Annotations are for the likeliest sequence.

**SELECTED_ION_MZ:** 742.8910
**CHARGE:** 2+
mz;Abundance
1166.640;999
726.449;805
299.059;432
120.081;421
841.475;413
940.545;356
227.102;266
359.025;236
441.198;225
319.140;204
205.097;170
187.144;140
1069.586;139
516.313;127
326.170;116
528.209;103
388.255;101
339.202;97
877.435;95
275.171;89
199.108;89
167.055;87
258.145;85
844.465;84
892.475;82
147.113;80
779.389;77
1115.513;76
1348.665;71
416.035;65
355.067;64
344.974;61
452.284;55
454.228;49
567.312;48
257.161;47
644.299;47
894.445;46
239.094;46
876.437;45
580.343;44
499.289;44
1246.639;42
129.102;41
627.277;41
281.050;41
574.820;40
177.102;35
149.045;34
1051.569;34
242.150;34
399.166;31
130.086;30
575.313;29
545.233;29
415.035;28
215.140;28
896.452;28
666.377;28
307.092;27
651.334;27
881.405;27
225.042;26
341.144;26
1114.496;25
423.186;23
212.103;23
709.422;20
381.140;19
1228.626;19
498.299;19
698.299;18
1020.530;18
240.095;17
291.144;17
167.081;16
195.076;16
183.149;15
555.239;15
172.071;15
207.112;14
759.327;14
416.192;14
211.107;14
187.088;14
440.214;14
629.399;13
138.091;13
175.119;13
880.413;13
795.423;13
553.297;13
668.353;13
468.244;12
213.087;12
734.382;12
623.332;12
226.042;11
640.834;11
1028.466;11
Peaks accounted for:
120.081 → imm. F
129.102 → y1-H2O
130.086 → y1-NH3
147.113 → y1
172.071 → internal-GN
177.102 → a2
187.088 → b2-H2O
199.108 → internal-PE-CO
205.097 → b2
212.103 → internal-NP
213.087 → internal-DP
227.102 → internal-PE
242.150 → internal-IQ
257.161 → y2-H2O
258.145 → y2-NH3
275.171 → y2
291.144 → a3
319.140 → b3
326.170 → internal-PEV
339.202 → internal-PIQ
341.144 → internal-NPE
388.255 → y3
399.166 → b4-NH3
416.192 → b4
440.214 → internal-NPEV
441.198 → internal-PEVD
452.284 → internal-PIQI
454.228 → internal-DPIQ
498.299 → y4-H2O
499.289 → y4-NH3
516.313 → y4
528.209 → b5-NH3
545.233 → b5
574.820 → y10-H2O++
575.313 → y10-NH3++
580.343 → internal-PIQIQ
627.277 → b6-NH3
629.399 → y5
644.299 → b6
651.334 → internal-PEVDPI
709.422 → y6-NH3
726.449 → y6
734.382 → precursor-NH3++
759.327 → b7
841.475 → y7
940.545 → y8
1051.569 → y9-H2O
1069.586 → y9
1166.640 → y10
ID: FGNPEVDPIQIQK
ID confidence: very high, 99%
Modifications: none | Precursor error: +0.2 ppm | Intensity explained: 70% | Bond coverage: 11 of 12 | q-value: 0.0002 | Observed mass: 1483.767 Da

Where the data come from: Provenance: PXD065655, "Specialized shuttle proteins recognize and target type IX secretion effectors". The biological source of the sample is Flavobacterium johnsoniae. enzyme=trypsin. MS used: Q Exactive Plus. Fragment peaks have been charge-reduced to 1+ wherever their charge could be determined.